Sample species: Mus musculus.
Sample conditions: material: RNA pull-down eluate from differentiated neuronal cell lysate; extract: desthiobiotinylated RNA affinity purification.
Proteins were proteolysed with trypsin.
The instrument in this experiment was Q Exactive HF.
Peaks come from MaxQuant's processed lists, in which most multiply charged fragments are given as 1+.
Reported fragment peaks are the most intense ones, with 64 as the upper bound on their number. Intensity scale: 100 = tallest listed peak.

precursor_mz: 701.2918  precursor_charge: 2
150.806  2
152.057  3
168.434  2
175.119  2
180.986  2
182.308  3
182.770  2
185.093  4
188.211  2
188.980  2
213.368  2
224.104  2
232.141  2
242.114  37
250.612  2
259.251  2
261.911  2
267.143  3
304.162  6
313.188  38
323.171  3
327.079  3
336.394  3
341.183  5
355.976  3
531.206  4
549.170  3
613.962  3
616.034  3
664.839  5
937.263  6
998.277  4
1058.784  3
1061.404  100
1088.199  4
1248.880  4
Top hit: SPGVPDAEDDDER - strong, 90%
Mods: none
Molecular formula: C55H84N16O27
Error: -0.1 ppm
Share of listed intensity explained: 73%
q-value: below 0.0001
Protein's organism: Mus musculus
Measured neutral mass: 1400.569 Da
Stretches of unproven order: S1-P2, P5-D11
Identified fragments:
175.119  y1
304.162  y2
1061.404  y9
531.206  y9^2
185.093  b2
242.114  b3
341.183  b4
224.104  b3-H2O
323.171  b4-H2O
313.188  a4